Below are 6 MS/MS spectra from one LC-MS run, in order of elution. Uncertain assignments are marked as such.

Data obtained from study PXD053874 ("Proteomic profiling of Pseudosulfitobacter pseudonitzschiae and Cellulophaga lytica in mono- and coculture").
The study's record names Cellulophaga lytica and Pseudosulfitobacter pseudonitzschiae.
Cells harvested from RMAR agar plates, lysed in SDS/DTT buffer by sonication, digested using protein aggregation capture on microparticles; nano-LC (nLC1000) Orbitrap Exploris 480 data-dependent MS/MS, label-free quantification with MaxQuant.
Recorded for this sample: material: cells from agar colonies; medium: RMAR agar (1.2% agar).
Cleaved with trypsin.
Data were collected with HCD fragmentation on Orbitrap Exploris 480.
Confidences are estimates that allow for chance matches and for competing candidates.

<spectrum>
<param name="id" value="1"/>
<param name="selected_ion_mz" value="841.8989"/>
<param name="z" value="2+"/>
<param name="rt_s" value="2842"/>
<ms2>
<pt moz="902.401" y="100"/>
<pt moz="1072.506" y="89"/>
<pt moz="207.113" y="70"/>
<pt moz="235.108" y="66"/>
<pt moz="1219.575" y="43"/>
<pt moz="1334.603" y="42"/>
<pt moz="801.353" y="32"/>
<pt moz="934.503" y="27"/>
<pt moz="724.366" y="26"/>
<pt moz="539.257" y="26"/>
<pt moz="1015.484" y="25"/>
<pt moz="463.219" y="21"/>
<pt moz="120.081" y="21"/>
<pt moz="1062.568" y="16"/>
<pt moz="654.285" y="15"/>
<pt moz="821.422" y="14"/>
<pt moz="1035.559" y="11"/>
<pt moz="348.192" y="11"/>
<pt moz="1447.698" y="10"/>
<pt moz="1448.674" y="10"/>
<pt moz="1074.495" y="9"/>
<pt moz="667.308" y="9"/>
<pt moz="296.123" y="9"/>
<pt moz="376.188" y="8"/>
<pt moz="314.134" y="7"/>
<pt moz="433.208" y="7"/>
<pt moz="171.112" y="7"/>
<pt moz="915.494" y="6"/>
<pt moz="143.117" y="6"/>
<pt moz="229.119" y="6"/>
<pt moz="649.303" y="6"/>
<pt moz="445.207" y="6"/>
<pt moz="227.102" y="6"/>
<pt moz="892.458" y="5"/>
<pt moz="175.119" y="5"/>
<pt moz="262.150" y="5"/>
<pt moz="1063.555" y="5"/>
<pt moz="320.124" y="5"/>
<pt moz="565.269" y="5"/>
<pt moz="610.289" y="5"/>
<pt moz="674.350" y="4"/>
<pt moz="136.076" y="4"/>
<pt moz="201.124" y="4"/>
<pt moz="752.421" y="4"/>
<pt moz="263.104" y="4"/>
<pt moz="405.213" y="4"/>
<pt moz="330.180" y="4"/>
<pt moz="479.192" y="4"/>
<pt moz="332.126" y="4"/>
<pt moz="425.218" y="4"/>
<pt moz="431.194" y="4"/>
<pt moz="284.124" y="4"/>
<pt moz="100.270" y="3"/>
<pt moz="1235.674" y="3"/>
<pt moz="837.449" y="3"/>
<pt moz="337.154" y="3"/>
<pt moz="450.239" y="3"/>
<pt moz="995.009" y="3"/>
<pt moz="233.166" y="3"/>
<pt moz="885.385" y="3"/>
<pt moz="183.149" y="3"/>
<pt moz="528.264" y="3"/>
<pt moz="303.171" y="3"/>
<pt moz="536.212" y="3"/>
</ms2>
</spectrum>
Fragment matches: y7 902.401 | y9 1072.506 | a2 207.113 | b2 235.108 | y10 1219.575 | y11 1334.603 | y6 801.353 | y4 539.257 | y8 1015.484 | b4 463.219 | immonium F 120.081 | y5 654.285 | b3 348.192 | y12 1447.698 | b6 667.308 | int(FLD) 376.188 | int(LDFG) 433.208 | int(GI) 171.112 | int(GI-CO) 143.117 | int(LD) 229.119 | b6-H2O 649.303 | b4-H2O 445.207 | y1 175.119 | y2 262.150 | int(DFG) 320.124 | b5 610.289 | immonium Y 136.076 | int(LD-CO) 201.124 | int(DF) 263.104 | b3-H2O 330.180 | y3 425.218
Proposed peptide: SFLDFGITFDNYSR as its M+1 isotope
Conf.: 99%
Also possible: none
Chemical formula: C78H108N18O24 | Theoretical neutral mass: 1680.7784 Da | Protein: Methionine--tRNA ligase (metG, F0RBD4)

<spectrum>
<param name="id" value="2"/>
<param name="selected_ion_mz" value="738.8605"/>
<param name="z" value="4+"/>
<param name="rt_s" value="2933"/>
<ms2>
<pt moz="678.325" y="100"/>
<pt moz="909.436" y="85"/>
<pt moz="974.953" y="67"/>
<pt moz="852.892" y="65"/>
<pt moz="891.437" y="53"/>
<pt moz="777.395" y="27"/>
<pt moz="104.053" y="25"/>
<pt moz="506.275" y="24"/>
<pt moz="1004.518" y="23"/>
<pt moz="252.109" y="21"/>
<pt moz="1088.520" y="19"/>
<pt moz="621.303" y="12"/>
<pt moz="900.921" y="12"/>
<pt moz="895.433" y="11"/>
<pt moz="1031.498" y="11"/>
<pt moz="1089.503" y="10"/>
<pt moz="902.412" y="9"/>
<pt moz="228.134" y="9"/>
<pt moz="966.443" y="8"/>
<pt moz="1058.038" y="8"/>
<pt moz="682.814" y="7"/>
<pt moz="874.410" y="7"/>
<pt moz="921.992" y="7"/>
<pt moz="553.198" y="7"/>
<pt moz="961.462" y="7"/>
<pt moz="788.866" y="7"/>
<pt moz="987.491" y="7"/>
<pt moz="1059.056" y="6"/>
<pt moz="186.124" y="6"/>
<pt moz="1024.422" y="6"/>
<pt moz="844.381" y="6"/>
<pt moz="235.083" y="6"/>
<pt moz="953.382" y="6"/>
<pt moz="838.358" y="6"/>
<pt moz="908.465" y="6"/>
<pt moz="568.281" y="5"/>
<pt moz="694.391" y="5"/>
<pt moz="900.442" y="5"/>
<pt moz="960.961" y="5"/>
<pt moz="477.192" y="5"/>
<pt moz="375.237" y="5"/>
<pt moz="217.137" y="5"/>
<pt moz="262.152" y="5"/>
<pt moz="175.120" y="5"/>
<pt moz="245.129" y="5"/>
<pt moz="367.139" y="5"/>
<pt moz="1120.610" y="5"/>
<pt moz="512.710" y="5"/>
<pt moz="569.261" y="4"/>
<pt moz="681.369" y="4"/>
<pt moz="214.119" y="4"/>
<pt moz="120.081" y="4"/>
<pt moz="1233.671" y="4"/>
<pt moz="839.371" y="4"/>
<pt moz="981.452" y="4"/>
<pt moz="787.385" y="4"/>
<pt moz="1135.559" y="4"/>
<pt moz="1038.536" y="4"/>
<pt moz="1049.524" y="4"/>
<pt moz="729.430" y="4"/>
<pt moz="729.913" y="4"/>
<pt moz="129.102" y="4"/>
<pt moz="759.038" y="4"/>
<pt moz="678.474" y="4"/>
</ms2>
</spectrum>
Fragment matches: y6 678.325 | b16(2+) 909.436 | b17(2+) 974.953 | b15(2+) 852.892 | y8 891.437 | y7 777.395 | immonium M 104.053 | y4 506.275 | y9 1004.518 | b2 252.109 | b19(2+) 1088.520 | y5 621.303 | b16-NH3(2+) 900.921 | b18(2+) 1031.498 | int(IN) 228.134 | b17-NH3(2+) 966.443 | y19(2+) 1058.038 | b12(2+) 682.814 | y8-NH3 874.410 | b5 553.198 | b14(2+) 788.866 | y9-NH3 987.491 | int(NV-CO) 186.124 | b9 1024.422 | b15-NH3(2+) 844.381 | b2-NH3 235.083 | b8 953.382 | b7 838.358 | y16(2+) 908.465 | y10(2+) 568.281 | b8(2+) 477.192 | y3 375.237 | y2 262.152 | y1 175.120 | y2-NH3 245.129 | b3 367.139 | b9(2+) 512.710 | b10(2+) 569.261 | int(NV) 214.119 | y10 1135.559 | y19-NH3(2+) 1049.524 | b20(3+) 759.038
Proposed peptide: NHN(deam)GEWVDAIARPDQLMINVGDMLSR
Conf.: 99%
Also possible: none
Chemical formula: C125H198N38O41S2 | Theoretical neutral mass: 2951.4018 Da | Error: +3.8 ppm | Protein: 2OG-Fe(II) oxygenase (Celly_2923, F0RC76)

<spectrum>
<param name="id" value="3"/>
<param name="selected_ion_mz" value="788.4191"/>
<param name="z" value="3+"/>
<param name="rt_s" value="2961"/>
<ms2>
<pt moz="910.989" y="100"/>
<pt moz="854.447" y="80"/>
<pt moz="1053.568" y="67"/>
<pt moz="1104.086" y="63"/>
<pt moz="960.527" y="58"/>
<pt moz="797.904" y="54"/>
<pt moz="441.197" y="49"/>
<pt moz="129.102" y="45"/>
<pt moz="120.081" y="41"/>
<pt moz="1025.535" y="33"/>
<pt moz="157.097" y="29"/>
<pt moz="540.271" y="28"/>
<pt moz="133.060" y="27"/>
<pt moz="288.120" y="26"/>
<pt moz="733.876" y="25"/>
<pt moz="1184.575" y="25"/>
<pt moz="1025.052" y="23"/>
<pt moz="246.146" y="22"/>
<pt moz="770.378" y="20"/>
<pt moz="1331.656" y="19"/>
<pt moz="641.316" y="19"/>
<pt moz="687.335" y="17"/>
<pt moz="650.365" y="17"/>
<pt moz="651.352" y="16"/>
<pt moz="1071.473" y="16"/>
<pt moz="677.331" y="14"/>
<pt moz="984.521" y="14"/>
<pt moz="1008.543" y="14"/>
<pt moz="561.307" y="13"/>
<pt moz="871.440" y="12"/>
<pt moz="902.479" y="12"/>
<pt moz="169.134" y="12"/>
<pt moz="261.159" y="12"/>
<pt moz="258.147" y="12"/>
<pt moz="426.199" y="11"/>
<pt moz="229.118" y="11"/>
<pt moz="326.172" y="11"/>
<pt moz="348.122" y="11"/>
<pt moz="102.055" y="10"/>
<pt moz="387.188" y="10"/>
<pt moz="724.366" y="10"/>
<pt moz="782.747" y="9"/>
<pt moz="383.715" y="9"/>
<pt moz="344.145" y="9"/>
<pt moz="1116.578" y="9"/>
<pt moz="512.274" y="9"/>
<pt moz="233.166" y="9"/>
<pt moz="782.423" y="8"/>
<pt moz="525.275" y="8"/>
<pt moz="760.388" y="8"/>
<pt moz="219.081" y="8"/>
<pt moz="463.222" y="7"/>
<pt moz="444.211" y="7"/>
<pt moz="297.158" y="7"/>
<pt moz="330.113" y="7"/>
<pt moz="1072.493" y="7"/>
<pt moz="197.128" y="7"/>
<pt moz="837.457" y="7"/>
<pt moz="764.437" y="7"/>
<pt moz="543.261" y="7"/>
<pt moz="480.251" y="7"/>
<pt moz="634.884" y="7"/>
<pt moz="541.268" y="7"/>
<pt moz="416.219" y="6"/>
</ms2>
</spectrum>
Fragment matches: y15(2+) 910.989 | y14(2+) 854.447 | y18(2+) 1053.568 | y19(2+) 1104.086 | y16(2+) 960.527 | y13(2+) 797.904 | a2 129.102 | b2 157.097 | int(TGE) 288.120 | y12(2+) 733.876 | y17(2+) 1025.052 | y5 650.365 | y11(2+) 677.331 | y9(2+) 561.307 | y15-NH3(2+) 902.479 | b3 258.147 | b5-H2O 426.199 | int(EV) 229.118 | immonium E 102.055 | int(VTGE) 387.188 | precursor-NH3(3+) 782.747 | precursor-H2O(3+) 782.423 | b6-H2O 525.275 | b5 444.211 | b4-H2O 297.158
Proposed peptide: GVTGEVLLQLCESRLDNVVYR
Conf.: 90%
Also possible: none
Protein: Small ribosomal subunit protein uS4 (rpsD, F0RF17)

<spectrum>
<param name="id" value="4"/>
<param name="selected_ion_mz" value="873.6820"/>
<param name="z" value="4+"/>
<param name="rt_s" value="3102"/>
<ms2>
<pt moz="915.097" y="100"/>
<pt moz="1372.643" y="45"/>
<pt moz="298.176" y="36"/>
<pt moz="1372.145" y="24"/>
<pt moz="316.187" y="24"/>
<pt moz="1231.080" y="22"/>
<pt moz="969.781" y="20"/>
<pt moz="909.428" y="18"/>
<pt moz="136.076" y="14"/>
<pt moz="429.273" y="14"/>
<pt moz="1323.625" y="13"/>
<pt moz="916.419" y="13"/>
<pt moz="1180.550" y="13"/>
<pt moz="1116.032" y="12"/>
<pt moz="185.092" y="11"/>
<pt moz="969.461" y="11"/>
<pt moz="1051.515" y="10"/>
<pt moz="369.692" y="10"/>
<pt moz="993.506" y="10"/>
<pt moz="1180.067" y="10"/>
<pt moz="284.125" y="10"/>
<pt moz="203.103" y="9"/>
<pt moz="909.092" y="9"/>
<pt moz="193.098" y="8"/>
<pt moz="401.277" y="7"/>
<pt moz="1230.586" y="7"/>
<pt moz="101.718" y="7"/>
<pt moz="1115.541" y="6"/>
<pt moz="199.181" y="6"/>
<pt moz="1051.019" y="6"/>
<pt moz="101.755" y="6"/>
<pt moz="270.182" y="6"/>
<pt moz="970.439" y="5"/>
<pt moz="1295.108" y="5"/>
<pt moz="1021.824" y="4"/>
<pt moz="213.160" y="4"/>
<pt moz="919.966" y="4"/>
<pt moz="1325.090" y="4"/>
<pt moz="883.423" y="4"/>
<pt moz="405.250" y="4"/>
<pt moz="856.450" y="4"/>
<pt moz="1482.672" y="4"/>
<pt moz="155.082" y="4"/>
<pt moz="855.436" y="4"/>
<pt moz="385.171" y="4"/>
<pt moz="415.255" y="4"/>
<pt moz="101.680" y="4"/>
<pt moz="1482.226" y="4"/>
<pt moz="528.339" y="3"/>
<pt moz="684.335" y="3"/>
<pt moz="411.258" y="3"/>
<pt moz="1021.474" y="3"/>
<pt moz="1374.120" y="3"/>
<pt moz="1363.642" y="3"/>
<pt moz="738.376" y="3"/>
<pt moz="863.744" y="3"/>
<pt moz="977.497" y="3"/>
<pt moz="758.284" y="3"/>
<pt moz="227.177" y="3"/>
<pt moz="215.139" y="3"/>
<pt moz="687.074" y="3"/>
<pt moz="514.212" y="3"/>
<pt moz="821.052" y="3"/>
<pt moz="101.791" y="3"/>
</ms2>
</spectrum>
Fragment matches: y22(3+) 915.097 | y22(2+) 13C 1372.643 | b3-H2O 298.176 | y22(2+) 1372.145 | b3 316.187 | y19(2+) 13C 1231.080 | immonium Y 136.076 | b4 429.273 | y21(2+) 1323.625 | b2-H2O 185.092 | y23(3+) 969.461 | y16(2+) 13C 1051.515 | y5(2+) 369.692 | y15(2+) 993.506 | y18(2+) 1180.067 | int(PGE) 284.125 | b2 203.103 | a4 401.277 | y19(2+) 1230.586 | y17(2+) 1115.541 | int(LI-CO) 199.181 | y16(2+) 1051.019 | int(IVG) 270.182 | y20(2+) 1295.108 | int(IV) 213.160 | y14(2+) 919.966 | int(PG) 155.082 | y13(2+) 855.436 | int(PGET) 385.171 | b5 528.339 | y10(2+) 684.335 | b4-H2O 411.258 | y25(3+) 1021.474 | y22-NH3(2+) 1363.642 | y5 738.376 | y20(3+) 863.744 | int(LI) 227.177 | int(TL) 215.139
Proposed peptide: TTLIVGYPGETEEDFETLKQWVTDMRFER as its M+1 isotope
Conf.: 99%
Also possible: none
Chemical formula: C156H236N38O51S | Theoretical neutral mass: 3489.6762 Da | Protein: Ribosomal protein uS12 methylthiotransferase RimO (rimO, F0R9I8)

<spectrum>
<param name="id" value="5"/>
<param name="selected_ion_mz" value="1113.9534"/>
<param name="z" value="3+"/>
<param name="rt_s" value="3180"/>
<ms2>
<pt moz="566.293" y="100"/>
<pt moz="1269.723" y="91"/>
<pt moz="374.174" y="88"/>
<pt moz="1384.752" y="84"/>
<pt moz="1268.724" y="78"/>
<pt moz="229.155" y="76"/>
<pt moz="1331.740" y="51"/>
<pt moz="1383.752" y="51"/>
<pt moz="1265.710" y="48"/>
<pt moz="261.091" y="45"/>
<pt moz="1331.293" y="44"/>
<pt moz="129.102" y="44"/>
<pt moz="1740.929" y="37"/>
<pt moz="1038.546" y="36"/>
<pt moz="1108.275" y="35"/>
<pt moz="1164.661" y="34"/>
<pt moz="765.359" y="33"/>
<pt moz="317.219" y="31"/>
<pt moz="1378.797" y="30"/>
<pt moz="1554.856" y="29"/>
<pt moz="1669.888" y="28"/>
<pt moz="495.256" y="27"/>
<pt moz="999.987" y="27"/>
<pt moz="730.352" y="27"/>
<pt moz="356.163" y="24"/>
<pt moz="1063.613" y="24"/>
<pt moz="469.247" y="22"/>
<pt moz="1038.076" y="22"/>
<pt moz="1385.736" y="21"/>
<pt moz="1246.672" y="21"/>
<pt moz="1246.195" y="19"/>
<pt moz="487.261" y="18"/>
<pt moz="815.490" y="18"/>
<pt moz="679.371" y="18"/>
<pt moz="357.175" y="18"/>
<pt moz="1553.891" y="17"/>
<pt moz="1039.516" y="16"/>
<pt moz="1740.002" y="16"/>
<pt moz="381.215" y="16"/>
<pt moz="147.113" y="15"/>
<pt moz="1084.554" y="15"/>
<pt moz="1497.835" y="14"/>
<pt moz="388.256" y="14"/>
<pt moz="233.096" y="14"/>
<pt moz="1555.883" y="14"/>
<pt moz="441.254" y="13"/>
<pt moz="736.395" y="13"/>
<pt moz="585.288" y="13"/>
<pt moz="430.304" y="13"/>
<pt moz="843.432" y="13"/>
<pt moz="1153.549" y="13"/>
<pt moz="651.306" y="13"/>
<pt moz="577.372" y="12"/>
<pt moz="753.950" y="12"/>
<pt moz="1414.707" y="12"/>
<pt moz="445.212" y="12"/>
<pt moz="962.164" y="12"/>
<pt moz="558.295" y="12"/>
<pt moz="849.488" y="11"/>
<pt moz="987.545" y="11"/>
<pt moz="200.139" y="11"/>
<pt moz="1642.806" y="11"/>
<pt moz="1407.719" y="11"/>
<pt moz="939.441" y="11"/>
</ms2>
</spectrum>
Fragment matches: b6 566.293 | y12 1265.710 | y1-H2O 129.102 | precursor-NH3(3+) 1108.275 | y11 1164.661 | y3 317.219 | y13 1378.797 | b5 495.256 | y10 1063.613 | b20(2+) 1038.076 | y23(2+) 1246.195 | b7 679.371 | b4 381.215 | y1 147.113 | b8 736.395 | y4 430.304 | y5 577.372 | y14(2+) 753.950 | b9 849.488 | b14 1407.719
Proposed peptide: LN(-nh3)GINAIGIKEGDELLEAKLTTGTSQIFLGLK
Conf.: 65%
Also possible: LNGIN(-nh3)AIGIKEGDELLEAKLTTGTSQIFLGLK (confidence 5%); something else (confidence 30%)
The doubt is over which residue is modified.

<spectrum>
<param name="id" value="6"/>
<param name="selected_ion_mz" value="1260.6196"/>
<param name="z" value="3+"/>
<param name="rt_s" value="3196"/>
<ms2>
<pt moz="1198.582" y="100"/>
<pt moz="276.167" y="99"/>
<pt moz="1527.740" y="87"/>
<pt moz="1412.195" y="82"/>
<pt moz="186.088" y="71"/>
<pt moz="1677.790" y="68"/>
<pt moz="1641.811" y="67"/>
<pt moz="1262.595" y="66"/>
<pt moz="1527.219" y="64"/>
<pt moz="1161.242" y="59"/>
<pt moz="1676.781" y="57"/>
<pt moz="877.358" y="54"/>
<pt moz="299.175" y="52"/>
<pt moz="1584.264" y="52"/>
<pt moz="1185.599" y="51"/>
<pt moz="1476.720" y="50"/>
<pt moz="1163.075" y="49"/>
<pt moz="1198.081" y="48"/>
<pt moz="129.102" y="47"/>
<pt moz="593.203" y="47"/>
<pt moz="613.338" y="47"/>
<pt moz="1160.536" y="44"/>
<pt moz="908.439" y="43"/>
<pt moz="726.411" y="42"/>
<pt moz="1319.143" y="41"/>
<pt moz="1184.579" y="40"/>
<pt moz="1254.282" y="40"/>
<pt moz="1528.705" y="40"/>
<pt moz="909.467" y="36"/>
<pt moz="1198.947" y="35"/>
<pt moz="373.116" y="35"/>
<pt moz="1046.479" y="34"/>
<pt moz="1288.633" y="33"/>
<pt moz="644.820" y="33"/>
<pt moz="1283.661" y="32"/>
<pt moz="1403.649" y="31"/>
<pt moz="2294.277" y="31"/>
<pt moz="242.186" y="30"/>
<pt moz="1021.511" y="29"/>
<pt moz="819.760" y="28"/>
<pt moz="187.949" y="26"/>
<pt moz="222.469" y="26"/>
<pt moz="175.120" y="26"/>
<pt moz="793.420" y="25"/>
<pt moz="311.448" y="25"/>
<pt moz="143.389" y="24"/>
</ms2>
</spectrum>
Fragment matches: y22(2+) 13C 1198.582 | y2 276.167 | y25(2+) 1412.195 | b2 186.088 | y23(2+) 1262.595 | y27(2+) 1527.219 | y30(2+) 1676.781 | b3 299.175 | y26(2+) 1476.720 | y22(2+) 1198.081 | b6 613.338 | y10 1160.536 | b7 726.411 | y24(2+) 1319.143 | precursor-H2O(3+) 1254.282 | y9 1046.479 | y11 1288.633 | y11(2+) 644.820 | y12 1403.649 | int(IK) 242.186 | y1 175.120
Proposed peptide: ANIKADITEWLEAGINATYSITDKNGIQENNDTR as its M+1 isotope
Conf.: 90%
Also possible: none
Chemical formula: C161H256N46O59 | Theoretical neutral mass: 3777.8446 Da | Protein: TonB-dependent receptor plug (Celly_2352, F0RGW7)